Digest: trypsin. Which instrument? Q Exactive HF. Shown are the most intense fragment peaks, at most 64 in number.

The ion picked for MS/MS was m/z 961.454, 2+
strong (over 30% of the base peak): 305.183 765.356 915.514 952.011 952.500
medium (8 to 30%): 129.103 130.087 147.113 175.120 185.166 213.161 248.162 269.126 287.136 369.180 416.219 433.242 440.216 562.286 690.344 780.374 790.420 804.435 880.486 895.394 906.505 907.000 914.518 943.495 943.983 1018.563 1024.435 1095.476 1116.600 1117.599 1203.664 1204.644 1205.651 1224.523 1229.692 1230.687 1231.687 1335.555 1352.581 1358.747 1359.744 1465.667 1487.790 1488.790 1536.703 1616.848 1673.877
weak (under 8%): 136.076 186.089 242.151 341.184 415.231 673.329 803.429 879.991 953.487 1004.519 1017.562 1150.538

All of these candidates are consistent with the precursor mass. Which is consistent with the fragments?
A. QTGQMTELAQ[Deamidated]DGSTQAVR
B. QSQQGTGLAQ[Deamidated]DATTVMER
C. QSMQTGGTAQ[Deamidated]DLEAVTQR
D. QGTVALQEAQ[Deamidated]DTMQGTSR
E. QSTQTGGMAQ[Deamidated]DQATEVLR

Result: D, QGTVALQEAQ[Deamidated]DTMQGTSR.

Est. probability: 0.99
Fragment assignments: y1 (175.120), b2 (186.089), b3-H2O (269.126), b3 (287.136), b4-NH3 (369.180), b5-NH3 (440.216), y7 (780.374), y8 (895.394), y9 (1024.435), y10 (1095.476), y11 (1224.523), y12-NH3 (1335.555), y12 (1352.581), y13 (1465.667), y14 (1536.703)